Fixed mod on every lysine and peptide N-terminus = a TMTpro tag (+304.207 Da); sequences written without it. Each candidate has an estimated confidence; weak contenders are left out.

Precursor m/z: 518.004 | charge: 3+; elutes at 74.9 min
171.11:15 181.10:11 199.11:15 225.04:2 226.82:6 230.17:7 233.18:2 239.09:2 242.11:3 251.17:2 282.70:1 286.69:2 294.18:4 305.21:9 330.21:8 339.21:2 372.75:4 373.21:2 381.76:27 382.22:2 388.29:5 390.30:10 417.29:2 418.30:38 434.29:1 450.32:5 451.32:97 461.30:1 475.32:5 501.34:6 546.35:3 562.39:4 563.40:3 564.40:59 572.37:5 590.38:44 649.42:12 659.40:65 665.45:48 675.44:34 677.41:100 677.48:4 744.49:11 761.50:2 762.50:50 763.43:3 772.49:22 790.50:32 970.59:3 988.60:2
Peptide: ITASLPTIK, probability 0.99
Modified residues: only the fixed ones
Formula: C59[13C]14H128N12[15N]4O19
Observed mass: 1550.990 Da
Peak identities: 171.11 int PT-CO; 181.10 int PT-H2O; 199.11 int PT; 282.70 y(2)^2; 305.21 intact tag; 372.75 y(4)-H2O^2; 381.76 y(4)^2; 390.30 a(1); 418.30 b(1); 434.29 y(1)-NH3; 451.32 y(1); 501.34 b(2)-H2O; 562.39 a(3); 564.40 y(2); 572.37 b(3)-H2O; 590.38 b(3); 649.42 a(4); 659.40 b(4)-H2O; 665.45 y(3); 677.41 b(4); 744.49 y(4)-H2O; 762.50 y(4); 772.49 b(5)-H2O; 790.50 b(5); 970.59 b(7)-H2O; 988.60 b(7)

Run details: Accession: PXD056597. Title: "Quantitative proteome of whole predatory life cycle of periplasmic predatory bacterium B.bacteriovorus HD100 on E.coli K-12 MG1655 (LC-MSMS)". The sample was prepared from Bdellovibrio bacteriovorus HD100. Digestion enzyme: trypsin. Recorded on Orbitrap Fusion Lumos.